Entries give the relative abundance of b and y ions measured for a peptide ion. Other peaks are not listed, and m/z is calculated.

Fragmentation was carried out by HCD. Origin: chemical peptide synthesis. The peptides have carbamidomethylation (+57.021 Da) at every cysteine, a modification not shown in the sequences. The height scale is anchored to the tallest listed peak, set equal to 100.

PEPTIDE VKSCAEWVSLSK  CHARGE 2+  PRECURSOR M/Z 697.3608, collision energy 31
147.113 10 y1
228.171 32 b2
234.145 31 y2
315.203 9 b3
347.229 10 y3
431.200 1 b7(2+)
434.261 36 y4
524.250 1 b9(2+)
533.329 13 y5
647.827 59 y11(2+)
675.313 5 b6
719.409 17 y6
848.451 13 y7
861.392 9 b7
919.488 18 y8
960.461 7 b8
1047.493 5 b9
1079.519 23 y9
1160.577 5 b10
1166.551 100 y10
1247.609 2 b11

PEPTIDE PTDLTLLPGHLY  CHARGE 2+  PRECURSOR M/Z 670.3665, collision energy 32
182.081 2 y1
199.108 16 b2
295.165 5 y2
314.135 59 b3
427.219 19 b4
432.224 14 y3
489.246 4 y4
523.287 16 b10(2+)
528.266 11 b5
579.830 2 b11(2+)
586.298 100 y5
641.350 12 b6
699.382 21 y6
754.435 7 b7
812.466 7 y7
908.509 3 b9
913.514 9 y8
1026.598 3 y9
1045.568 2 b10
1141.625 6 y10
1242.673 5 y11

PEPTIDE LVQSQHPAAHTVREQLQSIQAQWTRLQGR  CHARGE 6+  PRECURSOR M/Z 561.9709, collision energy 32
175.119 5 y1
213.160 19 b2
232.140 2 y2
341.218 2 b3
360.199 2 y3
365.720 5 y6(2+)
415.227 2 y10(3+)
458.759 23 y7(2+)
473.283 4 y4
518.943 2 b14(3+)
522.789 18 y8(2+)
535.281 3 b10(2+)
558.307 60 y9(2+)
561.629 3 b15(3+)
599.324 5 b16(3+)
622.336 100 y10(2+)
642.010 6 b17(3+)
671.020 4 b18(3+)
678.878 15 y11(2+)
693.368 5 b6
713.389 6 b13(2+)
722.394 34 y12(2+)
733.070 5 y18(3+)
751.401 1 b20(3+)
766.752 15 y19(3+)
777.910 3 b14(2+)
786.424 7 y13(2+)
790.421 2 b7
812.439 6 y20(3+)
836.118 3 y21(3+)
841.940 4 b15(2+)
859.797 3 y22(3+)
892.148 17 y23(3+)
898.482 5 b16(2+)
932.495 1 b9
962.511 3 b17(2+)
971.516 2 y16(2+)
1006.027 3 b18(2+)

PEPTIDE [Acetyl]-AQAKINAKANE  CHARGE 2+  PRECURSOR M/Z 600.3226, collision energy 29
148.060 7 y1
242.114 100 b2
262.103 27 y2
313.151 51 b3
333.140 14 y3
434.256 2 b8(2+)
441.246 9 b4
444.251 13 y8(2+)
461.235 14 y4
469.775 26 b9(2+)
479.769 17 y9(2+)
526.796 28 b10(2+)
532.273 13 y5
543.799 13 y10(2+)
554.330 28 b5
646.315 26 y6
668.373 10 b6
739.410 14 b7
759.400 36 y7
867.505 11 b8
887.495 22 y8
938.542 9 b9
958.532 16 y9
1052.585 1 b10

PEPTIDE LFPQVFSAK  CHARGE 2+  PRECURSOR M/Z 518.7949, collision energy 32
147.113 5 y1
218.150 2 y2
261.160 9 b2
305.182 5 y3
388.719 100 y7(2+)
452.250 13 y4
462.253 3 y8(2+)
551.319 23 y5
679.377 16 y6
776.430 78 y7
923.499 2 y8

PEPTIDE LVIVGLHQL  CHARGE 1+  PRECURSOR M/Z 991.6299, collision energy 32
213.160 22 b2
260.160 12 y2
326.244 17 b3
397.219 100 y3
482.334 34 b5
510.303 9 y4
567.325 32 y5
595.418 16 b6
666.393 26 y6
732.477 46 b7
779.477 15 y7
860.535 30 b8
878.546 9 y8

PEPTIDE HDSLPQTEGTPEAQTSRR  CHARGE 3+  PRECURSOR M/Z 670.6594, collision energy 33
175.119 12 y1
253.093 54 b2
340.125 23 b3
359.701 7 y6(2+)
453.209 16 b4
472.749 7 y8(2+)
523.273 1 y9(2+)
551.784 15 y10(2+)
616.305 4 y11(2+)
647.358 1 y5
666.829 7 y12(2+)
678.321 3 b6
718.395 5 y6
730.858 5 y13(2+)
779.368 100 b7
835.926 10 y15(2+)
840.379 1 b16(2+)
879.442 47 y16(2+)
936.956 35 y17(2+)
944.491 5 y8
965.432 2 b9
1102.560 2 y10

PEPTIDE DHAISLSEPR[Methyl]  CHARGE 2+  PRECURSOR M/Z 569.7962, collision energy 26
189.135 2 y1
253.093 98 b2
286.187 32 y2
324.130 88 b3
415.230 5 y3
437.214 38 b4
502.262 22 y4
512.283 23 y9(2+)
524.246 9 b5
615.346 19 y5
637.330 4 b6
702.378 100 y6
724.362 2 b7
815.462 71 y7
853.405 6 b8
886.499 89 y8

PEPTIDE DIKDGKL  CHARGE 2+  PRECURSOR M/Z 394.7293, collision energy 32
132.102 27 y1
229.118 8 b2
260.197 10 y2
280.674 14 y5(2+)
317.218 24 y3
337.216 22 y6(2+)
357.213 6 b3
432.245 41 y4
472.240 16 b4
529.262 6 b5
560.340 100 y5
657.357 6 b6
673.424 2 y6

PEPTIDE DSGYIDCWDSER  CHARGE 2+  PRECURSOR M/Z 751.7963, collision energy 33
175.119 13 y1
203.066 8 b2
260.088 20 b3
304.162 4 y2
391.194 26 y3
423.151 21 b4
426.669 1 y6(2+)
506.221 19 y4
536.235 2 b5
540.724 2 y8(2+)
692.300 19 y5
852.331 42 y6
967.357 100 y7
1080.442 62 y8
1243.505 6 y9
1300.526 6 y10